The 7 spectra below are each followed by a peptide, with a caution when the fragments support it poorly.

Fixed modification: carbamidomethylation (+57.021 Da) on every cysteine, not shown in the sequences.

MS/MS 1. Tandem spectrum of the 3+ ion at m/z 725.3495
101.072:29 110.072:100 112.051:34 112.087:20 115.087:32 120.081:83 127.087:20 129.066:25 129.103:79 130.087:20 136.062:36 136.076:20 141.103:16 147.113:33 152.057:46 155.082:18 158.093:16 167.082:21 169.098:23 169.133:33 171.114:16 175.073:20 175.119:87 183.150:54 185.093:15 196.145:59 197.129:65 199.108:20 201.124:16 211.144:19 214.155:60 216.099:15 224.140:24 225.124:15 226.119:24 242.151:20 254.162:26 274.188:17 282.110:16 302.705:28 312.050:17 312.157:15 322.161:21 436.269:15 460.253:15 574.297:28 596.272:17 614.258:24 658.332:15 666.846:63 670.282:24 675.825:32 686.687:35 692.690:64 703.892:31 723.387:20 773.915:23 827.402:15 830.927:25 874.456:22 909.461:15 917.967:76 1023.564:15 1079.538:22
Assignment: QLSSNTLPRPASFSAS[Phospho]AFGR
Chance of being right: 60%
Could also be: QLSSNTLPRPASFS[Phospho]ASAFGR (25%); QLSSNTLPRPAS[Phospho]FSASAFGR (10%)
Species: Neurospora crassa; Observed mass: 2173.027 Da
Fragment matches, assuming the first:
a1: 101.072
R-NH3 immonium: 112.087
F immonium: 120.081
y1-NH3: 158.093
y1: 175.119
a2: 214.155
b2-H2O: 224.140
b2-NH3: 225.124
b2: 242.151
b3-NH3: 312.157
y13-H3PO4++: 666.846
y6-H2O: 670.282
precursor-H3PO4+++: 692.690
y14-H3PO4++: 723.387
y15-H3PO4++: 773.915
y16-H3PO4++: 830.927
y17-H3PO4++: 874.456
y18-H3PO4++: 917.967
y11-H3PO4: 1079.538

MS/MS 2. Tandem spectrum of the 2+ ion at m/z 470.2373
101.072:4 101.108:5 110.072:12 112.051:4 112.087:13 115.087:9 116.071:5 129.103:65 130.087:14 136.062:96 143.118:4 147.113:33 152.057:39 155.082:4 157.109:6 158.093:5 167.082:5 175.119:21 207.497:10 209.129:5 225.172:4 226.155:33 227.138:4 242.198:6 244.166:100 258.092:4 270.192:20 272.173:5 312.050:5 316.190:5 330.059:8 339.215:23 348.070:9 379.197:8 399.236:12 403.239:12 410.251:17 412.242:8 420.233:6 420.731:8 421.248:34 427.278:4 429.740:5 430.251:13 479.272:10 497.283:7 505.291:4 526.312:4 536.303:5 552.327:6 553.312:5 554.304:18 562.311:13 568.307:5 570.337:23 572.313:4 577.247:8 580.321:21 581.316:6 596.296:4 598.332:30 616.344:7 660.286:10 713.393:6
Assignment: RLS[Phospho]ASTPK
Chance of being right: 90%
Calculated mass: 938.4586 Da; Error: +1.5 ppm; Cleavages seen: 3 of 7; Species: Neurospora crassa; Observed mass: 938.460 Da
Fragment matches:
K immonium: 101.108
R-NH3 immonium: 112.087
y1-H2O: 129.103
y1-NH3: 130.087
y1: 147.113
y2-H2O: 226.155
y2-NH3: 227.138
a2: 242.198
y2: 244.166
b2: 270.192
b3-H3PO4: 339.215
b4-H3PO4: 410.251
precursor-H3PO4++: 421.248
b5-H3PO4: 497.283
y6-H3PO4: 572.313
b5-H2O: 577.247
b6-H3PO4: 598.332

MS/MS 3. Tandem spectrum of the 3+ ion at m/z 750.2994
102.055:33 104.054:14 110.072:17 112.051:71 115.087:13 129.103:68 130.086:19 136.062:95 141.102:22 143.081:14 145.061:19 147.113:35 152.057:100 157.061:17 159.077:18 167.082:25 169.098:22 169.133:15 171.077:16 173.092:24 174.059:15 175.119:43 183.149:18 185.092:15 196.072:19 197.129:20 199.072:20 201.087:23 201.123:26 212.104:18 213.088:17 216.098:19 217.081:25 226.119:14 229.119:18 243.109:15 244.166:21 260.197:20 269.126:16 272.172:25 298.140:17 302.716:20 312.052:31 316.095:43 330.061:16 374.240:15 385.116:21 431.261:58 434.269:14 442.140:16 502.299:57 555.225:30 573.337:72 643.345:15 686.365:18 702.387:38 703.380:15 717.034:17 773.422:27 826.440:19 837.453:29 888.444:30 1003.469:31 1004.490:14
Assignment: GSSMDIES[Phospho]GSNTDDAEAAGNLK
Chance of being right: 25%
Could also be: GSSMDIESGS[Phospho]NTDDAEAAGNLK (25%); GSS[Phospho]MDIESGSNTDDAEAAGNLK (25%); GSSMDIESGSNT[Phospho]DDAEAAGNLK (15%)
Species: Neurospora crassa; Observed mass: 2247.876 Da
Fragment matches, assuming the first:
E immonium: 102.055
M immonium: 104.054
y1-H2O: 129.103
y1-NH3: 130.086
b2: 145.061
y1: 147.113
int AGN: 243.109
y2: 260.197
y3: 374.240
y4: 431.261
y5: 502.299
y6: 573.337
y8: 773.422
y9: 888.444
y10: 1003.469

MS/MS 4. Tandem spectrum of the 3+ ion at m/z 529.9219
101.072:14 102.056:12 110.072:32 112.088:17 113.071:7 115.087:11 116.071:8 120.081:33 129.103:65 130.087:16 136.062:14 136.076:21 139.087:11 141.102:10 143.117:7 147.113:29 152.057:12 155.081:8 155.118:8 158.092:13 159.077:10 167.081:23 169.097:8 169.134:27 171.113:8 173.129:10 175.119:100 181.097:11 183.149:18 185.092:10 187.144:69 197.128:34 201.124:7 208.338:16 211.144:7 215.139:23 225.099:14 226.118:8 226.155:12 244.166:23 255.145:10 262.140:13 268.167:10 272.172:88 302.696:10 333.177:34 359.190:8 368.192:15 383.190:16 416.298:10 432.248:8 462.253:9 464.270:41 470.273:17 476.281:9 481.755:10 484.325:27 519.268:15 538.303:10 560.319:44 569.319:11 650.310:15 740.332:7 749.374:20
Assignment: HSPSTAS[Phospho]LDQPLVR
Chance of being right: 30%
Could also be: HSPS[Phospho]TASLDQPLVR (15%); HSPST[Phospho]ASLDQPLVR (10%)
Observed mass: 1586.744 Da
Fragment matches, assuming the first:
Q immonium: 101.072
H immonium: 110.072
R-NH3 immonium: 112.088
y1-NH3: 158.092
y1: 175.119
b2: 225.099
y4: 484.325

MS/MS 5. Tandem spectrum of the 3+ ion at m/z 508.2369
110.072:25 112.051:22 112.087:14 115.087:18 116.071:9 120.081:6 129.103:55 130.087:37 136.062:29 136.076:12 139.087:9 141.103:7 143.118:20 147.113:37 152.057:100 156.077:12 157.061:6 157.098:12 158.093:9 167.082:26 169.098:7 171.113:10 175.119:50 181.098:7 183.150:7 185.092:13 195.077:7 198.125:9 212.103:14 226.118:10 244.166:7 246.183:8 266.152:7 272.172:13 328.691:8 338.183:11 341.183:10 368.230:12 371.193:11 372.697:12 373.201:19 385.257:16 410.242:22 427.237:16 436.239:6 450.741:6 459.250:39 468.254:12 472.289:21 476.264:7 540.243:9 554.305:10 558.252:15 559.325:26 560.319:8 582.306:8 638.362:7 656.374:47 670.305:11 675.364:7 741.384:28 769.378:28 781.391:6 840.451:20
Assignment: SDSKS[Phospho]APNPSSPIR
Chance of being right: 55%
Could also be: SDS[Phospho]KSAPNPSSPIR (20%); S[Phospho]DSKSAPNPSSPIR (15%)
Species: Neurospora crassa; Observed mass: 1521.689 Da
Fragment matches, assuming the first:
R-NH3 immonium: 112.087
y1-NH3: 158.093
y1: 175.119
y6++: 328.691
y3-NH3: 368.230
y3: 385.257
y4: 472.289
b6-H3PO4: 558.252
y5: 559.325
y6-H2O: 638.362
y6: 656.374

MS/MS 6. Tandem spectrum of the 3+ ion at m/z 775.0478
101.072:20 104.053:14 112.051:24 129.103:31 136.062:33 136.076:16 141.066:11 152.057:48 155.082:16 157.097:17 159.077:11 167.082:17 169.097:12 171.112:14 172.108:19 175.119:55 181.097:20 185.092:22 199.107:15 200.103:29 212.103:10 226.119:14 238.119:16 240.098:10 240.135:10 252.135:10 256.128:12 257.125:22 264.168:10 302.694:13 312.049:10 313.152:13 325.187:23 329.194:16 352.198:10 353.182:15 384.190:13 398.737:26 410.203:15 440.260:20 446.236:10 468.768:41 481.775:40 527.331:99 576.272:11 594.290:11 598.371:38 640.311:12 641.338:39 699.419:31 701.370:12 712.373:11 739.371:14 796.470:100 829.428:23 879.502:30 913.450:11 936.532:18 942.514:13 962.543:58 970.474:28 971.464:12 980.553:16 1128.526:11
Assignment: QAGLGTTASNTSGVTT[Phospho]PTAPAAIR
Chance of being right: 85%
Calculated mass: 2322.1217 Da; Error: -0.0 ppm; Cleavages seen: 7 of 23; Species: Neurospora crassa; Observed mass: 2322.122 Da
Fragment matches:
a1: 101.072
int GV-CO: 129.103
int GT-H2O: 141.066
int GV: 157.097
int GT: 159.077
int AP: 169.097
int GL: 171.112
a2: 172.108
y1: 175.119
int PT-H2O: 181.097
int PT: 199.107
b2: 200.103
b3-NH3: 240.098
int APA: 240.135
b3: 257.125
y5++: 264.168
b4-H2O: 352.198
b4-NH3: 353.182
y8++: 398.737
b5-NH3: 410.203
y9-H3PO4++: 440.260
y5: 527.331
y6: 598.371
y7: 699.419
y8: 796.470
y9-H3PO4: 879.502
y10-H3PO4: 980.553
b13-H2O: 1128.526

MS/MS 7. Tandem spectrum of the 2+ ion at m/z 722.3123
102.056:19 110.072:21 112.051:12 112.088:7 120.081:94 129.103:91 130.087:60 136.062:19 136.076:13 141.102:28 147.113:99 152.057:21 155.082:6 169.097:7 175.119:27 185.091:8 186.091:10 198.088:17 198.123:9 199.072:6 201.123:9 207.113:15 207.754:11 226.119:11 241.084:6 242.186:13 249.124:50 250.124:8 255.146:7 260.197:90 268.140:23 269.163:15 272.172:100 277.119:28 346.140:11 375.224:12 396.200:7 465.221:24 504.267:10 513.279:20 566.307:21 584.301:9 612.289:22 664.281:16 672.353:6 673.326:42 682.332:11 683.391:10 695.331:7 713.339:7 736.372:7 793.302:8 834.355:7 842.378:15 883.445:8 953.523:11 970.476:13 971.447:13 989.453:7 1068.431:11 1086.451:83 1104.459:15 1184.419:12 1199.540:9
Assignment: [Gln->pyro-Glu]-QRQS[Phospho]FTEEDLK
Chance of being right: 95%
Calculated mass: 1442.6079 Da; Error: +1.5 ppm; Cleavages seen: 6 of 10; Species: Neurospora crassa; Observed mass: 1442.610 Da
Fragment matches:
E immonium: 102.056
R-NH3 immonium: 112.088
F immonium: 120.081
y1-H2O: 129.103
y1-NH3: 130.087
y1: 147.113
y2-H2O: 242.186
int FT: 249.124
y2: 260.197
b2: 268.140
y3: 375.224
b3: 396.200
b4-H3PO4: 465.221
y4: 504.267
b5-H3PO4: 612.289
precursor-H3PO4++: 673.326
b6-H3PO4: 713.339
b6-H2O: 793.302
b7-H3PO4: 842.378
b9-H3PO4: 1086.451
b9: 1184.419
b10-H3PO4: 1199.540

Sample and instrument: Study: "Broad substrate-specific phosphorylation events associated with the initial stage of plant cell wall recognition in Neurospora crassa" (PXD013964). The sample was obtained from Neurospora crassa. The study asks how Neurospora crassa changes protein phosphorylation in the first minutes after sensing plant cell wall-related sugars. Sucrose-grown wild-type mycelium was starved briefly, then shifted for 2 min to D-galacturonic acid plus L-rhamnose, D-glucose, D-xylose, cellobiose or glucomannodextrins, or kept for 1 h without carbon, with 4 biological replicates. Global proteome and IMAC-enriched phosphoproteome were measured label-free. Enzymatic digestion was performed using trypsin. The instrument used was Q Exactive.